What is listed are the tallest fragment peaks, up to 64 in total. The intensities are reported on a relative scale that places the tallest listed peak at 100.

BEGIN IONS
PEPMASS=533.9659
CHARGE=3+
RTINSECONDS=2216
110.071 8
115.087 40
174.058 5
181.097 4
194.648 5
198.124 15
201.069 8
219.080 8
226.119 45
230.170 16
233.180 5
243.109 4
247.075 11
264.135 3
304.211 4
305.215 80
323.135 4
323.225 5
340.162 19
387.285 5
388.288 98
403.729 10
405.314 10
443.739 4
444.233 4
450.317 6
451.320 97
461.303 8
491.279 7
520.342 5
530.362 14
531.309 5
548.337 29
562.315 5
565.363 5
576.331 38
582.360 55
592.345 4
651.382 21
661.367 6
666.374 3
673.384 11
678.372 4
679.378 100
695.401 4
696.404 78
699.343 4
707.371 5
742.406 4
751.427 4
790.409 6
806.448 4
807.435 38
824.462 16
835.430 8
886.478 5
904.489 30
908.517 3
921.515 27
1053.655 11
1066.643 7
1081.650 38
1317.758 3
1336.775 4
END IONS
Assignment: MDK[TMTpro]PQNMK[TMTpro] [almost certain]
Theoretical neutral mass: 1598.8770 Da | Precursor error: -0.7 ppm | Explained intensity: 63% | Cleavages seen: 6 of 7 | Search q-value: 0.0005 | Measured neutral mass: 1598.876 Da
Annotated peaks: 198.124 internal PQ-CO; 219.080 a2; 226.119 internal PQ; 243.109 internal QN; 247.075 b2; 305.215 cleaved tag; 340.162 internal PQN; 443.739 b5-H2O^2; 444.233 b5-NH3^2; 451.320 y1; 520.342 internal DK[TMTpro]-CO; 530.362 internal K[TMTpro]P; 548.337 internal DK[TMTpro]; 582.360 y2; 651.382 a3; 661.367 b3-H2O; 679.378 b3; 696.404 y3; 806.448 y4-H2O; 807.435 y4-NH3; 824.462 y4; 886.478 b5-H2O; 904.489 b5; 921.515 y5

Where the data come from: The sample material stems from Rattus norvegicus. Sample conditions: material: hippocampus; time: young adult (8 weeks old at start); tmt mix: ethanol gavage and water gavage rats; fraction: 2. Enzymatic digestion was performed using trypsin. The mass spectrometer was Q Exactive HF.